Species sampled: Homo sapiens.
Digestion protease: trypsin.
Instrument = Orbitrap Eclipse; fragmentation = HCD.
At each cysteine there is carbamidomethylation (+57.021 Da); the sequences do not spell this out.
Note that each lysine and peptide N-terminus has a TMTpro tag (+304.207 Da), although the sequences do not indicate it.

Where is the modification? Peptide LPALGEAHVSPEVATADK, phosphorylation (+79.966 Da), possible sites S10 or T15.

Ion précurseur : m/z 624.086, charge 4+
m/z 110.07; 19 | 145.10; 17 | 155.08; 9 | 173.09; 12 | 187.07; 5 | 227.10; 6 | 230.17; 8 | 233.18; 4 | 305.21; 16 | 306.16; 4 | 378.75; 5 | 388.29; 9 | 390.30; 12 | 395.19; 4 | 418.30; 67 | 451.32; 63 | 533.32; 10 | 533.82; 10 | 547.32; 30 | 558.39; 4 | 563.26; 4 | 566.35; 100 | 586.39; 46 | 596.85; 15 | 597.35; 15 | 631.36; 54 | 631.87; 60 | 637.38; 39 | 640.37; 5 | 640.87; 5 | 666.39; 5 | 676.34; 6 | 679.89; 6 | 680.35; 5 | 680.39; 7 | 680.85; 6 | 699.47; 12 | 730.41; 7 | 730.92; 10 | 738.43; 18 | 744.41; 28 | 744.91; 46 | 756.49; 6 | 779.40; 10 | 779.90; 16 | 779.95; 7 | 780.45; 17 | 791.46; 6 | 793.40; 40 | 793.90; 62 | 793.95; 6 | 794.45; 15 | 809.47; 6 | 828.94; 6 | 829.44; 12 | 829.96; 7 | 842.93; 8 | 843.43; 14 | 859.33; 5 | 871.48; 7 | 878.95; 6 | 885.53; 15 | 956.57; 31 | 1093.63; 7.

For y(4) at 738.43, b(12)++ at 793.40 and b(13)++ at 842.93, S10 gives a match and placement on T15 gives none. So it is S10: LPALGEAHVS(ph)PEVATADK.

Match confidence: 99%
Labelled peaks: 110.07: imm(H); 145.10: int(AT-CO); 155.08: int(AT-H2O); 173.09: int(AT); 187.07: int(GE); 227.10: int(PE); 305.21: intact tag; 390.30: a(1); 418.30: b(1); 451.32: y(1); 547.32: b(8)++; 558.39: a(3); 566.35: y(2); 586.39: b(3); 596.85: b(9)++; 597.35: b(9)++ isotope; 631.36: b(10)-H3PO4++; 631.87: b(10)-H3PO4++ isotope; 637.38: y(3); 679.89: b(11)-H3PO4++; 680.35: b(10)++; 680.39: b(11)-H3PO4++ isotope; 680.85: b(10)++ isotope; 699.47: b(4); 738.43: y(4); 744.41: b(12)-H3PO4++; 744.91: b(12)-H3PO4++ isotope; 756.49: b(5); 791.46: y(5)-H2O; 793.40: b(12)++; 793.90: b(12)++ isotope; 793.95: b(13)-H3PO4++; 809.47: y(5); 842.93: b(13)++; 843.43: b(13)++ isotope; 885.53: b(6); 956.57: b(7); 1093.63: b(8)